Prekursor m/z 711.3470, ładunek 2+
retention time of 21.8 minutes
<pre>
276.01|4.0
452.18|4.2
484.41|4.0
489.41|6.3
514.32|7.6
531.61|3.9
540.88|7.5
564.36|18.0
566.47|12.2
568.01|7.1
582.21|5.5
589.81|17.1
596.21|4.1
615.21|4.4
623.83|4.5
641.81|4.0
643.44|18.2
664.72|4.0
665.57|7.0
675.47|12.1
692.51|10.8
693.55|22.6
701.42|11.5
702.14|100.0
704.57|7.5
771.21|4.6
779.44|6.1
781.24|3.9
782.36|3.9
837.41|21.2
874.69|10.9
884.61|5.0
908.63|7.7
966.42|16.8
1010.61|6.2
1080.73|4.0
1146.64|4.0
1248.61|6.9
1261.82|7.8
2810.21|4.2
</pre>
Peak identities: y_2 at 276.01; y_4 at 514.32; y_10^2 at 589.81; y_5 at 643.44; precursor-H2O^2 at 702.14; b_8 at 779.44; y_7 at 837.41; b_9 at 908.63; y_8 at 966.42; b_11 at 1146.64; y_11-H2O at 1261.82
Candidates:
- AATVIEGHETHTR | 99%
Modified residues: none
Calculated mass: 1420.7059 Da
Neutral mass: 1420.679 Da

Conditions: The sample is from Desulfonema magnum str. Montpellier. The protease here was trypsin. MS/MS acquired on Bruker Daltonics amaZon series. Fragment tolerance: 0.5 m/z.